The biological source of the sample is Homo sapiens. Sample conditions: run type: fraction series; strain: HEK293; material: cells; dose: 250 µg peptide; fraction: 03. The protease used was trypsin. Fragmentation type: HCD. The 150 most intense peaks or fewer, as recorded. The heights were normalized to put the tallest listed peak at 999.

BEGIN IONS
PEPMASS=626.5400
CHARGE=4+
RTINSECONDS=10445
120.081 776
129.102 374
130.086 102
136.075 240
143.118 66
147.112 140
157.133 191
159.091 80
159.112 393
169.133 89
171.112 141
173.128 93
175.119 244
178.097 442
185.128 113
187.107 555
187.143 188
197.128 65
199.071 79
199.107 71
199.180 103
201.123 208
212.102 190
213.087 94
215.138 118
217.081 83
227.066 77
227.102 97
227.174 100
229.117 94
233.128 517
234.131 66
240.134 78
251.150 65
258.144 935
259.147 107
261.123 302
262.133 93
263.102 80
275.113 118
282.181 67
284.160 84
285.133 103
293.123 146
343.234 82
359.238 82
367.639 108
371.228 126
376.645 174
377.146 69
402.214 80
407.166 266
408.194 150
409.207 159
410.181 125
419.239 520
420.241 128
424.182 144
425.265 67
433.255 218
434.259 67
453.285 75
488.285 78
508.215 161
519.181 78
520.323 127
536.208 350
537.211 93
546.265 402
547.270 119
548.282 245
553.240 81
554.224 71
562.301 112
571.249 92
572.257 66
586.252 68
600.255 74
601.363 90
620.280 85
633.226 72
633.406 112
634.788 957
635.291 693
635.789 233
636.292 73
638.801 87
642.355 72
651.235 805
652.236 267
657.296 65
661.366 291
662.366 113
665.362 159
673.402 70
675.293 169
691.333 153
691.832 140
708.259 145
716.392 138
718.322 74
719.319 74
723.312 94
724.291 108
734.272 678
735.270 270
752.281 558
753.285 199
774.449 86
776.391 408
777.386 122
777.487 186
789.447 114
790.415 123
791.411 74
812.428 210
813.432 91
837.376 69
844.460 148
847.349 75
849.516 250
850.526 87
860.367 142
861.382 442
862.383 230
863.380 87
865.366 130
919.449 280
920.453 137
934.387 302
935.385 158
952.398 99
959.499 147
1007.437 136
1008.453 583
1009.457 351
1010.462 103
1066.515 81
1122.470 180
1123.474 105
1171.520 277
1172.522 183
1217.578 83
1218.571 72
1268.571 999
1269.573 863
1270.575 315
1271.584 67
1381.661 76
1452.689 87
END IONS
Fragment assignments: 120.081 = immonium F, 129.102 = y1-H2O, 130.086 = y1-NH3, 136.075 = immonium Y, 143.118 = internal VA-CO, 147.112 = y1, 157.133 = internal AL-CO, 159.091 = immonium W, 159.112 = internal SV-CO, 171.112 = internal VA, 173.128 = internal LS-CO, 185.128 = internal AL, 187.107 = internal SV, 187.143 = internal TL-CO, 197.128 = internal TL-H2O, 199.071 = internal DT-H2O, 201.123 = internal LS, 215.138 = internal TL, 217.081 = internal DT, 233.128 = internal PY-CO, 234.131 = internal PY-CO iso1, 240.134 = internal SVA-H2O, 258.144 = internal SVA, 259.147 = internal SVA iso1, 261.123 = internal PY, 263.102 = internal FD, 282.181 = internal ALP, 285.133 = internal HF, 371.228 = internal LSVA, 408.194 = internal PYF, 409.207 = y3, 519.181 = b4-NH3, 536.208 = b4, 537.211 = b4 iso1, 546.265 = y4, 547.270 = y4 iso1, 600.255 = internal FWEH, 633.226 = b5-H2O, 634.788 = y9++, 635.291 = y9++ iso1, 635.789 = y9++ iso2, 636.292 = y9++ iso3, 651.235 = b5, 652.236 = b5 iso1, 657.296 = y5-H2O, 691.333 = y10++, 691.832 = y10++ iso1, 723.312 = internal PYFWE, 734.272 = b6-H2O, 735.270 = b6-H2O iso1, 752.281 = b6, 753.285 = b6 iso1, 776.391 = y12++, 847.349 = b7-H2O, 860.367 = internal PYFWEH, 861.382 = y6, 862.383 = y6 iso1, 863.380 = y6 iso2, 865.366 = b7, 934.387 = b8-H2O, 935.385 = b8-H2O iso1, 952.398 = b8, 1008.453 = y7, 1009.457 = y7 iso1, 1010.462 = y7 iso2, 1171.520 = y8, 1172.522 = y8 iso1, 1217.578 = b11-H2O, 1218.571 = b11-H2O iso1, 1268.571 = y9, 1269.573 = y9 iso1, 1270.575 = y9 iso2, 1271.584 = y9 iso3, 1381.661 = y10, 1452.689 = y11
Suggested sequence: (+42.01)-YSNEDTLSVALPYFWEHFDK, 99%
Mods: acetylation on the N-terminus; Molecular formula: C118H159N25O36; Calculated mass: 2502.1380 Da; Bond coverage: 14 of 19; Protein match: Elongation factor 1-gamma (EEF1G, P26641); Protein positions: 297-316; Organism: Homo sapiens; Measured neutral mass: 2502.131 Da; Order taken from the database: Y1-E4, W15-E16, F18-D19